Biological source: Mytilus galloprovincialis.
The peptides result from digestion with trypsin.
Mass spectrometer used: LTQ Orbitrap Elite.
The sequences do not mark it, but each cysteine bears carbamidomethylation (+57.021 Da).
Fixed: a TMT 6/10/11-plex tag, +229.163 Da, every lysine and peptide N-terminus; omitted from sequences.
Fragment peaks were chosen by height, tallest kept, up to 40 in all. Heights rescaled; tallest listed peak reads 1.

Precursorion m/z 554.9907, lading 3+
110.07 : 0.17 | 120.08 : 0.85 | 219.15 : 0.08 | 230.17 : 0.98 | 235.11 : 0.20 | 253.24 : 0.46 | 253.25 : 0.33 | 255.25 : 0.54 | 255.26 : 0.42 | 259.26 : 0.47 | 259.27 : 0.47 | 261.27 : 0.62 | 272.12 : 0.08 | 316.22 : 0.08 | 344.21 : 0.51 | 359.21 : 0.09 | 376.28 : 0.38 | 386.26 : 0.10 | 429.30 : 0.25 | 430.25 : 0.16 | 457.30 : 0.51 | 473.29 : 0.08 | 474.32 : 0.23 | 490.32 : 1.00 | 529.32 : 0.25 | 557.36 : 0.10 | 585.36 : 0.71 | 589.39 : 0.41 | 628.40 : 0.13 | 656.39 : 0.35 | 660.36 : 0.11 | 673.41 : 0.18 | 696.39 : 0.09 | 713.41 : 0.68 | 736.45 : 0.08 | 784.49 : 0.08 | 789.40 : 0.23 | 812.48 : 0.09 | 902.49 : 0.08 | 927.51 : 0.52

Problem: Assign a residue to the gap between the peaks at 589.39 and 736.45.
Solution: The two peaks differ by 147.06; this matches phenylalanine (F), residue mass 147.07.

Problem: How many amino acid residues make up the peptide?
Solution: Residues: 11.

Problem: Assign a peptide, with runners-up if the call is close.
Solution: NIQAGVDFVNK, near certain

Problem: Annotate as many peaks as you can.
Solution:
| m/z | ion |
|---|---|
| 120.08 | immonium F |
| 230.17 | cleaved tag |
| 272.12 | GVD internal |
| 316.22 | a1 |
| 344.21 | b1 |
| 376.28 | y1 |
| 429.30 | a2 |
| 457.30 | b2 |
| 473.29 | y2-NH3 |
| 490.32 | y2 |
| 557.36 | a3 |
| 585.36 | b3 |
| 589.39 | y3 |
| 628.40 | a4 |
| 656.39 | b4 |
| 696.39 | b5-NH3 |
| 713.41 | b5 |
| 736.45 | y4 |
| 784.49 | a6 |
| 812.48 | b6 |
| 927.51 | b7 |

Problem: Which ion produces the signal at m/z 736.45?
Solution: Peak at m/z 736.45, assigned y4: the last 4 residues (FVNK), charge 1+.

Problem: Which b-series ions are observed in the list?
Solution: b1, b2, b3, b4, b5, b6 and b7.